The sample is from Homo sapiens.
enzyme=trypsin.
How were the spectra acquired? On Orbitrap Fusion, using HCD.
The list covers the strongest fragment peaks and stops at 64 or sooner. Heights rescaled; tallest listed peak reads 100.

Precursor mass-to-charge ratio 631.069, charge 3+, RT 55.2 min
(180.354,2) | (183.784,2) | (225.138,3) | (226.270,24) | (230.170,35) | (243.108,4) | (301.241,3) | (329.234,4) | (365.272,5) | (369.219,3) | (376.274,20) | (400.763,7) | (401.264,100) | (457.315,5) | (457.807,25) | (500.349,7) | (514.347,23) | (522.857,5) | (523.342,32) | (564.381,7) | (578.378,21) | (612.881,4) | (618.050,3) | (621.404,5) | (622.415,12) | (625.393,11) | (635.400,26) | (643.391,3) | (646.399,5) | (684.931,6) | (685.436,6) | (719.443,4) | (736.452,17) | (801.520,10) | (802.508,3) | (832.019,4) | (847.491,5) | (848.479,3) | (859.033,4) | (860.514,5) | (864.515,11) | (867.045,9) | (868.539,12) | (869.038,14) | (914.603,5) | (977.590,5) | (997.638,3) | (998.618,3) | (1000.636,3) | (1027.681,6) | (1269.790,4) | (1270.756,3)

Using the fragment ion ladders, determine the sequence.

In neutral form, the 3+ precursor at m/z 631.069 has a mass of 1890.185 Da.

y fragments, read from the C-terminus, starting with one water and one proton (19.018):
y1 376.274: +357.256 = K(+229.16)
y2 523.342: +147.068 = F
y3 622.415: +99.073 = V
y4 736.452: +114.037 = N
y5 864.515: +128.063 = Q
y6 977.590: +113.075 = L/I
Step from the last y ion to MH+: 913.60 = an unresolved gap

The b ions, taken from the N-terminus, build up from a proton (1.007):
b1 329.234: +328.227 = V with the terminal +229.16
b3 801.520: +472.286 = a gap that fits D + K(+229.16) (order open)
b4 914.603: +113.083 = L/I
b5 1027.681: +113.078 = L/I
b7 1269.790: +242.109 = a gap that fits E + L/I, or N + Q (order open)
From: last b ion; to: whole peptide (MH+ - H2O); difference: 603.39 = an unresolved gap

Sequence with mass gaps: [+229.1629]-V[472.286 Da]LLQNVFK[+229.1629]. L stands for leucine or isoleucine, which have the same mass.

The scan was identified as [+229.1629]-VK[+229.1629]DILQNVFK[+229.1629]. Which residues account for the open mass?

- K[+229.1629]D: calculated 472.285, observed 472.286
The whole peptide comes to 1890.191 Da, against 1890.185 measured.

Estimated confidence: confident
Peak identities:
376.274	y1
523.342	y2
622.415	y3
736.452	y4
864.515	y5
977.590	y6
329.234	b1
801.520	b3
401.264	b3(2+)
914.603	b4
457.807	b4(2+)
1027.681	b5
514.347	b5(2+)
578.378	b6(2+)
1269.790	b7
635.400	b7(2+)
684.931	b8(2+)
847.491	y5-17
301.241	a1
625.393	prec-17(3+)
243.108	int(QN)
230.170	whole tag
685.436	b8(2+) isotope